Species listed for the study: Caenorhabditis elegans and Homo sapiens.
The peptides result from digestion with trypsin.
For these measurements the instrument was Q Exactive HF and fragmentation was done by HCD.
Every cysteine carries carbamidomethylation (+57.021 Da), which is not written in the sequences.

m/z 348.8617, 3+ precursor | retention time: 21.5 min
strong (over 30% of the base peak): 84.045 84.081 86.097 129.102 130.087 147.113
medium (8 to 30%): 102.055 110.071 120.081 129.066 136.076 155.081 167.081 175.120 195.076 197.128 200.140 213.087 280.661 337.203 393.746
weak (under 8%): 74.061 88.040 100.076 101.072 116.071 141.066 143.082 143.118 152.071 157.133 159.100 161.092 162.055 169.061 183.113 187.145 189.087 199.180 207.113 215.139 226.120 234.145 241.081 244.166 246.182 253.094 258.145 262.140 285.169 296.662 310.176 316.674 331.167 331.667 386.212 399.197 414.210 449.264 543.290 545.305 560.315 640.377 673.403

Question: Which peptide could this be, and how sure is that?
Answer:
#1 EELIRQEK: 98%

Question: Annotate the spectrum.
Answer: 147.11 [y1], 74.06 [y1^2], 560.32 [y4], 280.66 [y4^2], 673.40 [y5], 337.20 [y5^2], 393.75 [y6^2], 129.10 [y1-H2O], 130.09 [y1-NH3], 258.15 [y2-H2O], 543.29 [y4-NH3], 449.26 [y7-H2O^2], 241.08 [b2-H2O], 102.06 [a1], 285.17 [internal RQ], 414.21 [internal RQE], 84.05 [Imm-E-H2O], 84.08 [Imm-K-NH3], 86.10 [Imm-L/I], 101.07 [Imm-Q]

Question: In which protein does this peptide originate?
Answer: Spectrin beta chain (unc-70, E0AHA7, Caenorhabditis elegans), residues 467 to 474.

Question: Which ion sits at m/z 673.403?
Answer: The signal at m/z 673.403 is annotated y5: the last 5 residues (IRQEK), charge 1+.